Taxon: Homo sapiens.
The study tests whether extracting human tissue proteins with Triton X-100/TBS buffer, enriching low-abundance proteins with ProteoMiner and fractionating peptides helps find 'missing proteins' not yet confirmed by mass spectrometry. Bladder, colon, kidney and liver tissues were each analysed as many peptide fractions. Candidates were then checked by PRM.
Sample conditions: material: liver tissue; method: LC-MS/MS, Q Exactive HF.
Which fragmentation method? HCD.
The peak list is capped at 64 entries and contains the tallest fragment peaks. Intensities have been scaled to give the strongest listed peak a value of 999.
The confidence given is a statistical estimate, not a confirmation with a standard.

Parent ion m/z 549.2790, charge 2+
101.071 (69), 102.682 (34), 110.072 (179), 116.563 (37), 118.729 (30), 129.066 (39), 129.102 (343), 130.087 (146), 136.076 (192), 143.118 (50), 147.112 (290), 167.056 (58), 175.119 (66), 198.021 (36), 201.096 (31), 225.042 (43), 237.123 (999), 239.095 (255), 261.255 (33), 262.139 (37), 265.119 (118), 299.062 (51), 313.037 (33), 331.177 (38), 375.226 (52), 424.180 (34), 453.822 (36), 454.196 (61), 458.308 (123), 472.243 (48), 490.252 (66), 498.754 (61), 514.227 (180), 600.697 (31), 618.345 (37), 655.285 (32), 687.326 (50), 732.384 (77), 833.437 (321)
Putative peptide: TYTNKDLDK, almost certain, 99%
Formula: C47H76N12O18 | Precursor error: +3.1 ppm | Intensity explained: 63% | Bonds covered: 8 of 8 | Source protein: Hydroxymethylglutaryl-CoA synthase, mitochondrial (HMGCS2, P54868) | Position in protein: 346-354 | Species: Homo sapiens | Observed mass: 1096.543 Da | Residues whose order the peaks leave open: none
Annotation: 147.112: y1+, 262.139: y2+, 375.226: y3+, 490.252: y4+, 618.345: y5+, 732.384: y6+, 833.437: y7+, 498.754: y8++, 265.119: b2+, 129.102: y1-H2O+, 130.087: y1-NH3+, 472.243: y4-H2O+, 237.123: a2+, 136.076: imm(Y)